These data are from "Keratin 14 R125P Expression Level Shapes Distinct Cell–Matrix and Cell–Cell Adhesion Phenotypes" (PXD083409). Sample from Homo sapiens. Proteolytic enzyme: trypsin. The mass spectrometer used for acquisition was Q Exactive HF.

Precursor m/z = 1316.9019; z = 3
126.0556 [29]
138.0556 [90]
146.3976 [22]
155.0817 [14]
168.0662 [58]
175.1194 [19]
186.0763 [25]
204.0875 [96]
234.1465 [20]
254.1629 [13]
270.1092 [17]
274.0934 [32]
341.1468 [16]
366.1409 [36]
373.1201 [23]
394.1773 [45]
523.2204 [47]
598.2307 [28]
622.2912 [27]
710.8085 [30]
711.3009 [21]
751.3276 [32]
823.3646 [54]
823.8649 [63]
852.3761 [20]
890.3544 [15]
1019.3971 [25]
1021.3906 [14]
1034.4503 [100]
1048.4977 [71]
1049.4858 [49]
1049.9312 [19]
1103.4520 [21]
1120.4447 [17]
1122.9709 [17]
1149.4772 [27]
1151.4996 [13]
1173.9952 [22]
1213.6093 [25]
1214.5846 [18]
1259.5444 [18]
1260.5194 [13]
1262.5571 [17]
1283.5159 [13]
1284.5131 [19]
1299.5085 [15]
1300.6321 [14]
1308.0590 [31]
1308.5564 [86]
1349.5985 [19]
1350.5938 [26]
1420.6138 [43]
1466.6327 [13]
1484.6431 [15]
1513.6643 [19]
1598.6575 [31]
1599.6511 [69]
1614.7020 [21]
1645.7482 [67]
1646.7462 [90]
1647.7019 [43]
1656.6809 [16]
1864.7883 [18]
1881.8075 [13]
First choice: RPGASIQETC[Carbamidomethyl]ISC[Carbamidomethyl]EC[Carbamidomethyl]DPDGAVPGAPC[Carbamidomethyl]DPVTGQC[Carbamidomethyl]VC[Carbamidomethyl]K
Estimated confidence: highly likely
Modified residues: carbamidomethylation on C10, carbamidomethylation on C13, carbamidomethylation on C15, carbamidomethylation on C26, carbamidomethylation on C33 and carbamidomethylation on C35
Formula: C157H254N48O59S6
Matched intensity: 28%
Bond coverage: 9 of 35
Protein: Laminin subunit beta-3 (LAMB3, Q13751)
Protein positions: 367-402
Peak labels:
751.3276 → y6
852.3761 → y7
1048.4977 → y9
1420.6138 → y12
710.8085 → y12^2
823.3646 → y15^2
254.1629 → b2
1213.6093 → b11
1300.6321 → b12
1864.7883 → b16
1034.4503 → y20-17^2
270.1092 → internal PDG
341.1468 → internal PDGA
373.1201 → internal C[Carbamidomethyl]DP
598.2307 → internal PGAPC[Carbamidomethyl]D
823.8649 → y15^2 M+1